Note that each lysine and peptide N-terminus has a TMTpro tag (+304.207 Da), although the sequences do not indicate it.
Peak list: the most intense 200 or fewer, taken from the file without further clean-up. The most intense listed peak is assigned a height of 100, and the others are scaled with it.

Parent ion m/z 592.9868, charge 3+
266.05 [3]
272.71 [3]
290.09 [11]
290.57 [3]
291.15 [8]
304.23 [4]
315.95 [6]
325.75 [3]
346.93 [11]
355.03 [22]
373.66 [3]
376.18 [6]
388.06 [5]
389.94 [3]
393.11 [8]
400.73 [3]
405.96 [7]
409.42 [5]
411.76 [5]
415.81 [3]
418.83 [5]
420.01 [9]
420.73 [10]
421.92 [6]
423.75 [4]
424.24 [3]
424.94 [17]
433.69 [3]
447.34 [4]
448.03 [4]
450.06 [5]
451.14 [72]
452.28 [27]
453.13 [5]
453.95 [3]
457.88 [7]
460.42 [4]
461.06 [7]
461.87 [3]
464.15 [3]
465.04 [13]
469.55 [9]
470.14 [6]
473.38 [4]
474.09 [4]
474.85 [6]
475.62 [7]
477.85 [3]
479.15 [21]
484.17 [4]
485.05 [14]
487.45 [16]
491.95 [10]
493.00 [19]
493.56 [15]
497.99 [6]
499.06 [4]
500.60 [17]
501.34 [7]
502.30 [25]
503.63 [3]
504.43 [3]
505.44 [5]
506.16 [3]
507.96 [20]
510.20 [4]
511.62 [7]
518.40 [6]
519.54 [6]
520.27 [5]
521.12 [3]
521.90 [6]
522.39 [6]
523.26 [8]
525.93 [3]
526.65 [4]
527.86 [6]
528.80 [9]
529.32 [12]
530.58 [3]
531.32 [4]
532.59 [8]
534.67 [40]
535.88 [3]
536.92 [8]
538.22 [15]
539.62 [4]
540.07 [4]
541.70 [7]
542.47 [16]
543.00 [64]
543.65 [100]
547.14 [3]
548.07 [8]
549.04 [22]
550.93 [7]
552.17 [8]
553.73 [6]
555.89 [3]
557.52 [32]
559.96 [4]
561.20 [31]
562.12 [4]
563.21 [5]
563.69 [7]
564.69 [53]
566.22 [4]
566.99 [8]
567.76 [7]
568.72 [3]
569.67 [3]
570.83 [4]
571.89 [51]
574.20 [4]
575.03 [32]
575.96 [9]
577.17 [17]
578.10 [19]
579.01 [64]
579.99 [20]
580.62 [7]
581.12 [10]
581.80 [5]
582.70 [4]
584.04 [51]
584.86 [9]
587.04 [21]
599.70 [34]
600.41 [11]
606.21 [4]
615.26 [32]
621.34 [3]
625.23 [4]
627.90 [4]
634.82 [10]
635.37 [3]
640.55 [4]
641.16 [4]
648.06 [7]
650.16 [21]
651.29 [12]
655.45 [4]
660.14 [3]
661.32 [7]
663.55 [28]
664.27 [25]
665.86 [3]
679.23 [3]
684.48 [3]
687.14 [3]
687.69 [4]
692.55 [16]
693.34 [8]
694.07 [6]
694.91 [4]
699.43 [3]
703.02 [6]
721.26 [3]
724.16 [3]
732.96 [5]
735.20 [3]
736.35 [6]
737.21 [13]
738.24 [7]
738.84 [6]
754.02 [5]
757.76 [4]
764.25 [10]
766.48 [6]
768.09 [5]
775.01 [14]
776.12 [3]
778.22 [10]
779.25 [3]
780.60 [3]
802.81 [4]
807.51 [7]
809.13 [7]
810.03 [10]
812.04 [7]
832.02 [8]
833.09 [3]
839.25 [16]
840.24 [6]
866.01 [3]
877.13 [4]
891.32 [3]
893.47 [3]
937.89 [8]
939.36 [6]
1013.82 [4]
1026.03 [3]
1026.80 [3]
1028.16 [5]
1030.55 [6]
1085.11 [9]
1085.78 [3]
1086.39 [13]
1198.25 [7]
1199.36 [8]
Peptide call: M(+15.99)ENDQFLQK
Confidence in the match: almost certain, 99%
Mass error: +0.7 ppm
Matched intensity: 23%
Backbone bonds with an ion: 5 of 8
Precursor neutral mass: 1775.939 Da
Residues whose order the peaks leave open: M1-D4
Explained peaks:
mz,ion
290.09,y2²⁺
420.01,y4²⁺
451.14,y1
452.28,y1+i
469.55,b5²⁺
543.65,b6²⁺
561.20,y2-H2O
562.12,y2-H2O+i
579.01,y2
579.99,y2+i
587.04,parent-H2O³⁺
599.70,b7²⁺
663.55,y8²⁺ or b8²⁺
810.03,b4
839.25,y4
840.24,y4+i

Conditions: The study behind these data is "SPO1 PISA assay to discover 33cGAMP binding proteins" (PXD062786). Sampled organism(s): Bacillus phage SPO1. The study asks which proteins in Bacillus phage SPO1-infected cell lysate bind the bacterial immune signal 3′3′-cGAMP, as part of discovering the anti-CBASS protein Acb4. Lysates were incubated with buffer, 3′3′-cGAMP or 3′3′-cGG, heated across a temperature gradient, and the soluble proteins were compared by TMT-multiplexed proteome integral solubility alteration (PISA) proteomics. Recorded for this sample: material: phage-infected cell lysate; extract: soluble protein after heat treatment (PISA); multiplexed conditions: buffer control, 3′3′-cGAMP 200 µM, 3′3′-cGG 200 µM; heat gradient 48–58 °C. Protease: trypsin. Instrument: Orbitrap Eclipse (fragmentation by CID). MS2 resolution: low (0.5 m/z tolerance).